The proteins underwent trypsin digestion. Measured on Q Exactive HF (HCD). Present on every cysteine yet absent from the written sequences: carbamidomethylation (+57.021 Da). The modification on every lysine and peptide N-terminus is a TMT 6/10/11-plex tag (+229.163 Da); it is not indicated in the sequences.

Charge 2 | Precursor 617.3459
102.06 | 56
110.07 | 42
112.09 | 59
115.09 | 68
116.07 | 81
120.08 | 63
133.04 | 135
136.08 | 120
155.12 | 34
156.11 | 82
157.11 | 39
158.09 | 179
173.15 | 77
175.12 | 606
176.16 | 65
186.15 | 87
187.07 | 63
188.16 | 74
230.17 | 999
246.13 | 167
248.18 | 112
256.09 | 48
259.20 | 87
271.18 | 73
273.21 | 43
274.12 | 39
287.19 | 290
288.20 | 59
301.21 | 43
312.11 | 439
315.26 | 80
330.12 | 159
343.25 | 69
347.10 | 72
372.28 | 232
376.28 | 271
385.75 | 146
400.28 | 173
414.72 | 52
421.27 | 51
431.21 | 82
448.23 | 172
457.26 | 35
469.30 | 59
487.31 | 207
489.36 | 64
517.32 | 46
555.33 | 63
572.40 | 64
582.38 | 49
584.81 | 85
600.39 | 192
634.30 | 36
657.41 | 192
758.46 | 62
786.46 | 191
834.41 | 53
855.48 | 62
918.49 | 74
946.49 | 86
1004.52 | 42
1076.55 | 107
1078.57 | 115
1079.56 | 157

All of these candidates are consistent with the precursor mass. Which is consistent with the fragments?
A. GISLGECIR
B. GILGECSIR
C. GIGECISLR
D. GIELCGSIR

A = GISLGECIR.

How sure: 0.99
Annotated peaks: 102.06 E immonium, 112.09 R-NH3 immonium, 133.04 C(cam) immonium, 157.11 y1-H2O, 158.09 y1-NH3, 175.12 y1, 230.17 cleaved tag, 259.20 a1, 271.18 y2-NH3, 287.19 b1, 288.20 y2, 347.10 internal GEC, 372.28 a2, 400.28 b2, 431.21 y3-NH3, 448.23 y3, 469.30 b3-H2O, 487.31 b3, 572.40 a4, 582.38 b4-H2O, 600.39 b4, 634.30 y5, 657.41 b5, 758.46 a6, 786.46 b6, 834.41 y7, 918.49 a7, 946.49 b7